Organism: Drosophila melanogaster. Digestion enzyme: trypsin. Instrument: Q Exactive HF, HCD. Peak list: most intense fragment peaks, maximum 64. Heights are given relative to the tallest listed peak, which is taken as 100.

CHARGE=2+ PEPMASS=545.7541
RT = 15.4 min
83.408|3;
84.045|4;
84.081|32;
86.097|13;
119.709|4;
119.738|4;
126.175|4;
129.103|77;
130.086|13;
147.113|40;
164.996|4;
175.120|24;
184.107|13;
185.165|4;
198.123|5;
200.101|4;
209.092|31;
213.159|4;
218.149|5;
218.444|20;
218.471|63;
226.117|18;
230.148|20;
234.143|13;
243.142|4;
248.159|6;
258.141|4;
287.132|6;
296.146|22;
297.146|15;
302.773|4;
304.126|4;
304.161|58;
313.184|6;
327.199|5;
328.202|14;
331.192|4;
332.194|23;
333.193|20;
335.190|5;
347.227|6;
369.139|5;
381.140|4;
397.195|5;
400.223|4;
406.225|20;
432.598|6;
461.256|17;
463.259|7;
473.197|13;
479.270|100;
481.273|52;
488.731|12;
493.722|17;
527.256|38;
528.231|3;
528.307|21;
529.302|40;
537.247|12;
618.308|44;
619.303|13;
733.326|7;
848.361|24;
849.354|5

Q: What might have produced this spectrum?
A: NKDDPDASTK - 99%

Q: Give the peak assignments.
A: {"immonium K-NH3": 84.081, "y1-H2O": 129.103, "y1-NH3": 130.086, "y1": 147.113, "b2-NH3": 226.117, "y2-H2O": 230.148, "b2": 243.142, "y2": 248.159, "y3": 335.190, "y4": 406.225, "b4": 473.197, "y9(2+)": 488.731, "p-NH3(2+)": 537.247, "y6": 618.308, "y7": 733.326, "y8": 848.361}